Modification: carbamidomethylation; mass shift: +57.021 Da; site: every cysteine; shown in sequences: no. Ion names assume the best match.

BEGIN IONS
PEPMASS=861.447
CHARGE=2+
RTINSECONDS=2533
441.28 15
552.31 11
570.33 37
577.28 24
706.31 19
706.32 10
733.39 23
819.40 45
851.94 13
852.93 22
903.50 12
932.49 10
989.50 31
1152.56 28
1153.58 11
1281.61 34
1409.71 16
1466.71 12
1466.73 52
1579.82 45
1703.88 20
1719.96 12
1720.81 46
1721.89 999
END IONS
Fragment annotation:
441.28 b5
552.31 b6-H2O
570.33 b6
577.28 y4
706.31 y5
733.39 b7
819.40 y6
852.93 prec-NH3^2
903.50 b9
932.49 y7
989.50 y8
1152.56 y9
1281.61 y10
1409.71 y11
1466.73 y12
1579.82 y13
1721.89 prec
Shortlist:
1. AALGKEYGILESEWR | 0.99
PTMs: none | Chemical formula: C78H120N20O24 | Backbone bonds with an ion: 10 of 14 | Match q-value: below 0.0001 | Precursor neutral mass: 1720.879 Da | Order not fixed by the main ion series: S12-R15

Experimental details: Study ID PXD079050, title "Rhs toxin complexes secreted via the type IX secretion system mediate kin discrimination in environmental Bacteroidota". Species: Chryseobacterium nematophagum. Experimental condition: material: culture supernatant (secreted proteins); time: overnight culture; extract: TCA precipitation. Digest: trypsin. What were the spectra measured on? timsTOF HT.